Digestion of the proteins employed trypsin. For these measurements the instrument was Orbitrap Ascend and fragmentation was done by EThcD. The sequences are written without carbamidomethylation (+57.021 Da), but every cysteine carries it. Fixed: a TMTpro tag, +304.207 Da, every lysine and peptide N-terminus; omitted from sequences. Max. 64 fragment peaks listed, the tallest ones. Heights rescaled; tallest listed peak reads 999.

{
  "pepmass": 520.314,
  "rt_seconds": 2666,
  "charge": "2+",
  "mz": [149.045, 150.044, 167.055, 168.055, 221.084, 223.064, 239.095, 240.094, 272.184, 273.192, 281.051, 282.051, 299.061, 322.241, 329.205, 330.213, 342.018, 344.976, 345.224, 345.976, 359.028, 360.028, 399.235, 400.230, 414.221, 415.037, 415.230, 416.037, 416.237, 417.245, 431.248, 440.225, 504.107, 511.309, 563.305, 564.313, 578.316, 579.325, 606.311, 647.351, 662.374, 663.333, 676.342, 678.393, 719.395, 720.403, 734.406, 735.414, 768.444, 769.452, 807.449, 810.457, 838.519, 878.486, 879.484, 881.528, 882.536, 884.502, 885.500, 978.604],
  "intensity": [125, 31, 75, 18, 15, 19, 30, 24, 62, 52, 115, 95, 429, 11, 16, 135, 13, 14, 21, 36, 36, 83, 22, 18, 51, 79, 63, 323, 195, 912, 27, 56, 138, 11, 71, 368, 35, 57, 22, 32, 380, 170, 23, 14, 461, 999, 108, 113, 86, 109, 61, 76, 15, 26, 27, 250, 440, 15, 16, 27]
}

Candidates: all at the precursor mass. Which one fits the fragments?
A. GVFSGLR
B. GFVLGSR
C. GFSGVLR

Selected: A, GVFSGLR. b, y, c and z ions with a match: 10 for A, 4 for B and 5 for C.

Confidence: 99%
Marked peaks: 272.184 -> z2 | 273.192 -> z2+H | 329.205 -> z3 | 330.213 -> z3+H | 345.224 -> y3 | 415.230 -> y4-NH3 | 416.237 -> z4 | 417.245 -> z4+H | 511.309 -> precursor-H2O 2+ | 563.305 -> z5 | 564.313 -> z5+H | 579.325 -> y5 | 662.374 -> z6 | 678.393 -> y6 | 768.444 -> c5-H | 769.452 -> c5 | 881.528 -> c6-H | 882.536 -> c6